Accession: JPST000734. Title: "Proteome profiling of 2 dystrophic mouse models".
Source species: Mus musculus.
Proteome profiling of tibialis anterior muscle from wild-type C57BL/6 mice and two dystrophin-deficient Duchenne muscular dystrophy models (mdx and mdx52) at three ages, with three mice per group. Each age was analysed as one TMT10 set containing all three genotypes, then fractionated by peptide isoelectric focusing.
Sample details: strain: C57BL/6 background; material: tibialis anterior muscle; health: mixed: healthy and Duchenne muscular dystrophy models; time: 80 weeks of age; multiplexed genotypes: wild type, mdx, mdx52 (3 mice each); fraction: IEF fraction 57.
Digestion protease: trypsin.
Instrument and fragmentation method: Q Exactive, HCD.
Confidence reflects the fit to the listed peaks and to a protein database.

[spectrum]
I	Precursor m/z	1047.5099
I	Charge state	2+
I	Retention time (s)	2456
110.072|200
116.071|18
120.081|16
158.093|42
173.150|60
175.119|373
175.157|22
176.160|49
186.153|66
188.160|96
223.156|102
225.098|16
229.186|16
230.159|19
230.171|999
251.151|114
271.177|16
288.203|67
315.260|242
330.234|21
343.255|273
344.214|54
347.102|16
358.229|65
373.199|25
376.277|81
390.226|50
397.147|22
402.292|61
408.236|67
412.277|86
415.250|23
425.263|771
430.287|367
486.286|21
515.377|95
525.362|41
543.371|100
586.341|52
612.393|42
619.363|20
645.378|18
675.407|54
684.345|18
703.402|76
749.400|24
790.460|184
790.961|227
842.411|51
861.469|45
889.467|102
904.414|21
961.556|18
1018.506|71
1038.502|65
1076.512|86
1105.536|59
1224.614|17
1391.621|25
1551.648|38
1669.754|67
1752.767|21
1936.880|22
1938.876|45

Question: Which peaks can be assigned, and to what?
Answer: 175.119 y1 | 288.203 y2 | 425.263 y3 | 684.345 y6 | 842.411 y8 | 1076.512 y10 | 1391.621 y13 | 1551.648 y14 | 343.255 b1 | 430.287 b2 | 543.371 b3 | 703.402 b4 | 889.467 b6 | 1018.506 b7 | 1105.536 b8 | 1669.754 b14 | 158.093 y1-NH3 | 271.177 y2-NH3 | 408.236 y3-NH3 | 412.277 b2-H2O | 525.362 b3-H2O | 315.260 a1 | 402.292 a2 | 515.377 a3 | 675.407 a4 | 861.469 a6 | 1038.502 p-H2O^2 | 223.156 internal HI-CO | 251.151 internal HI | 347.102 internal C[+57.0215]GE | 397.147 internal GSDH | 110.072 imm H | 120.081 imm F | 230.171 intact tag

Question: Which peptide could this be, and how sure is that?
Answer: [+229.1629]-LSLC[+57.0215]GEESFGTGSDHIR
Probability: 99%
Lower-ranked matches: none

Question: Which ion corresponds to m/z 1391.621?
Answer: The peak at m/z 1391.621 belongs to y13, i.e. the last 13 residues (GEESFGTGSDHIR), charge 1+.

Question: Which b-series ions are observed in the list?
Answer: b1, b2, b3, b4, b6, b7, b8 and b14.